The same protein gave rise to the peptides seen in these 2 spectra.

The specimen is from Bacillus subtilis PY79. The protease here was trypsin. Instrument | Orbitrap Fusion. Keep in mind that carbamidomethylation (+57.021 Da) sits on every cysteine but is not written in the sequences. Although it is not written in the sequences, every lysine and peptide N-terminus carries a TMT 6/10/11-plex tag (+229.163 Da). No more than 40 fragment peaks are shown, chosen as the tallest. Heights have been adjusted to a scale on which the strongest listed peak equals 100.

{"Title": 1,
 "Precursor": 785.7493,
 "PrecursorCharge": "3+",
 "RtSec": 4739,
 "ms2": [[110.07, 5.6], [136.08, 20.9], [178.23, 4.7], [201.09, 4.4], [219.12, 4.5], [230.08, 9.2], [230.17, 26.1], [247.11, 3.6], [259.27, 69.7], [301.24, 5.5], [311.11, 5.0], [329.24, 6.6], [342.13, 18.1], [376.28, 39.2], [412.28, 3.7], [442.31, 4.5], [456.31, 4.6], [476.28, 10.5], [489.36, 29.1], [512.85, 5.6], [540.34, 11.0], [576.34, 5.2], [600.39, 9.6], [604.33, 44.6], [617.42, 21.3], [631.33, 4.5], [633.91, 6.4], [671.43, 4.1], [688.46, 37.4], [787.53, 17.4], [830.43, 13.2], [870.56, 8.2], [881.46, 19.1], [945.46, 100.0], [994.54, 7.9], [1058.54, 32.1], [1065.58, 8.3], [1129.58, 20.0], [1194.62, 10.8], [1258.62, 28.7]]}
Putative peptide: VM(+15.99)QPEDLAEYM(+15.99)VAQLK (secure, 99%)
Annotated peaks: b6+ (945.46), b3+ (604.33), y1+ (376.28), y4+ (688.46), b7+ (1058.54), y2+ (489.36), b9+ (1258.62), cleaved tag (230.17), y3+ (617.42), immonium Y (136.08), b8+ (1129.58), b6-CH4SO+ (881.46), int PED (342.13), y5+ (787.53), b5+ (830.43), b3-CH4SO+ (540.34), b9-CH4SO+ (1194.62), b2+ (476.28), y3-NH3+ (600.39), b8-CH4SO+ (1065.58), y6-CH4SO+ (870.56), b7-CH4SO+ (994.54), b1+ (329.24), a1+ (301.24), a3+ (576.34), int YM(+15.99) (311.11), int M(+15.99)V-CO (219.12), int AE (201.09), y4-NH3+ (671.43), b2-CH4SO+ (412.28), int M(+15.99)V (247.11)

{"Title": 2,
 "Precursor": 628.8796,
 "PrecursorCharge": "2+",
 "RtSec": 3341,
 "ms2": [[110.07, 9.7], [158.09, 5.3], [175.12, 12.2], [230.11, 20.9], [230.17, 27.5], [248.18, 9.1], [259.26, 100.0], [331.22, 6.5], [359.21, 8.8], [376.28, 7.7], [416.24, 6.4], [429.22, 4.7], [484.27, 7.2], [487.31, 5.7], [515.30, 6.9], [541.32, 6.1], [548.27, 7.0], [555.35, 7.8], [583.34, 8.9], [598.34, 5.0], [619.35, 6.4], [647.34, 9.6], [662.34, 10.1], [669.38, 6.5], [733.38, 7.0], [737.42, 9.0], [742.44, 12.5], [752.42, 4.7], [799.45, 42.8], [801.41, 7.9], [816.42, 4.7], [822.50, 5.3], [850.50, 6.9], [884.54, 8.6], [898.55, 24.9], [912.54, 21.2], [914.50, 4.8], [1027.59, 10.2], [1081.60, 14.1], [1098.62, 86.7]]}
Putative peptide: EGVNIGLIGR (secure, 99%)
Annotated peaks: b6+ (799.45), cleaved tag (230.17), y9+ (898.55), b7+ (912.54), y1+ (175.12), b1+ (359.21), a7+ (884.54), b3+ (515.30), a1+ (331.22), b2+ (416.24), a3+ (487.31), y1-NH3+ (158.09)

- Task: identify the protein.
  Uncharacterized oxidoreductase YoxD (yoxD, P14802).

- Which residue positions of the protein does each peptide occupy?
  EGVNIGLIGR (29-38), VMQPEDLAEYMVAQLK (206-221).

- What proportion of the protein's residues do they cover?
  Covered: 26 of 238 residues = 11%.